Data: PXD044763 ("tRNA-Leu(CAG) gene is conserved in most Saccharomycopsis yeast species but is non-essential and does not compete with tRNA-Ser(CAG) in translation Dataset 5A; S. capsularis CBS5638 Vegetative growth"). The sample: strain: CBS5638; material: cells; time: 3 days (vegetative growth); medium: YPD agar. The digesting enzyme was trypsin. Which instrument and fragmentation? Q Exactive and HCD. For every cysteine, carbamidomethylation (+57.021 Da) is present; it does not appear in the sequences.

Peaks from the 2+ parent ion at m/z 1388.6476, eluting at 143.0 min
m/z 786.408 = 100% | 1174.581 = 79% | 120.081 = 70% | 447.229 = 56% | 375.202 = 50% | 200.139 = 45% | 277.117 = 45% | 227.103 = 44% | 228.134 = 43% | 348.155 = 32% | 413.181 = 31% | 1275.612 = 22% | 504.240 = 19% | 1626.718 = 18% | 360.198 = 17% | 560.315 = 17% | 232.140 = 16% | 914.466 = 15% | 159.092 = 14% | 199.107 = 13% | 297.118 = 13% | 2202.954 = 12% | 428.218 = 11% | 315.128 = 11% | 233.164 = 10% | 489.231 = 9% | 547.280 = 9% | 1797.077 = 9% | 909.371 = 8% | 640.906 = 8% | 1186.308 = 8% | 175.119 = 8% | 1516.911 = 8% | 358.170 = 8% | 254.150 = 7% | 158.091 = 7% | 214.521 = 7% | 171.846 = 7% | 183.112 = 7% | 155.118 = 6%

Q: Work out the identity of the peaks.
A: y1 = 175.12, y2 = 232.14, y3 = 360.20, y4 = 447.23, y5 = 560.32, y7 = 786.41, y8 = 914.47, y10 = 1174.58, b2 = 228.13, b3 = 375.20, b4 = 504.24, y1-NH3 = 158.09, a2 = 200.14, internal TP = 199.11, internal PE = 227.10, internal FE = 277.12, internal FEA = 348.16, internal PEW = 413.18, imm. F = 120.08, imm. W = 159.09

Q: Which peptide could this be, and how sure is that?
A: NLFEAPEWYTSYTPYQPEISQGR
Posterior probability: 99%

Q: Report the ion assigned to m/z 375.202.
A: That peak, m/z 375.202, is b3: the first 3 residues (NLF), charge 1+.

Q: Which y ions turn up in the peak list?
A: y1, y2, y3, y4, y5, y7, y8 and y10.

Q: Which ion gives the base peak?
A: The ion observed at m/z 786.408 is y7. It represents the last 7 residues (PEISQGR), charge 1+.